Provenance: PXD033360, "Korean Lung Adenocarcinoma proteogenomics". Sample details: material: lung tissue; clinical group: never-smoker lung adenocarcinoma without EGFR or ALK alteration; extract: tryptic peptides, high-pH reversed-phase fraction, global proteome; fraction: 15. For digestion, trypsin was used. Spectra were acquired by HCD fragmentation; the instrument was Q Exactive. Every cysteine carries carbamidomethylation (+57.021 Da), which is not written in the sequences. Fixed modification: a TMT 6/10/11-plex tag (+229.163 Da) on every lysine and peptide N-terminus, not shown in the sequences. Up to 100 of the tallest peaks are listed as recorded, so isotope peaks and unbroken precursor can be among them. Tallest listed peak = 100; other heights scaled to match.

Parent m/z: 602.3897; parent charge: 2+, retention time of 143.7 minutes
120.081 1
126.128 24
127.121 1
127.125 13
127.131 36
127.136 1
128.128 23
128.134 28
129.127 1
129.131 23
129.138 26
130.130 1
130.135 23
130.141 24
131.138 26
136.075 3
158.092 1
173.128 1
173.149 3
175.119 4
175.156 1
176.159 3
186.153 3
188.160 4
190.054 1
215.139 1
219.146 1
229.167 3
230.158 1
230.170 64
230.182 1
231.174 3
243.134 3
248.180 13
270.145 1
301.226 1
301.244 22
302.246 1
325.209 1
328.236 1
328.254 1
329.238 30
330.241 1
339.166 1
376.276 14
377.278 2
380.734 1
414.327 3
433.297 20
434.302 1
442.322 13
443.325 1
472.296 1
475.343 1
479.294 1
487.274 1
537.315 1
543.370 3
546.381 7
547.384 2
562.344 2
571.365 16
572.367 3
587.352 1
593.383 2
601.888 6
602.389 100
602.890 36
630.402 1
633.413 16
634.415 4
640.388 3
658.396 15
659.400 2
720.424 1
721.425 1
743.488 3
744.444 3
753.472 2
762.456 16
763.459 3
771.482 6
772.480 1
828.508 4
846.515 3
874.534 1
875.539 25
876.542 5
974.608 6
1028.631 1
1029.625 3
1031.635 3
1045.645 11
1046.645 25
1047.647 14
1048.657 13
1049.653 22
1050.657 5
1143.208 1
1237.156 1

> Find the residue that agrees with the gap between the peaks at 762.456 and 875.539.
The two peaks differ by 113.083; this matches leucine or isoleucine (L/I), residue mass 113.084.

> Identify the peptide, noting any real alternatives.
VLESLGK [99%]

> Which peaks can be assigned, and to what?
126.128: reporter | 127.121: reporter | 127.125: reporter | 127.131: reporter | 127.136: reporter | 128.128: reporter | 128.134: reporter | 129.127: reporter | 129.131: reporter | 129.138: reporter | 130.130: reporter | 130.135: reporter | 130.141: reporter | 131.138: reporter | 215.139: LE-CO internal | 230.170: whole tag | 231.174: whole tag 13C | 243.134: LE internal | 301.244: a1 | 302.246: a1 13C | 329.238: b1 | 330.241: b1 13C | 376.276: y1 | 377.278: y1 13C | 414.327: a2 | 433.297: y2 | 434.302: y2 13C | 442.322: b2 | 443.325: b2 13C | 543.370: a3 | 546.381: y3 | 547.384: y3 13C | 571.365: b3 | 572.367: b3 13C | 593.383: precursor-H2O 2+ | 602.389: precursor 2+ | 602.890: precursor 2+ 13C | 630.402: a4 | 633.413: y4 | 634.415: y4 13C | 640.388: b4-H2O | 658.396: b4 | 659.400: b4 13C | 743.488: a5 | 744.444: y5-H2O | 753.472: b5-H2O | 762.456: y5 | 763.459: y5 13C | 771.482: b5 | 772.480: b5 13C | 828.508: b6 | 875.539: y6 | 876.542: y6 13C

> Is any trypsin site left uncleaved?
No missed cleavages.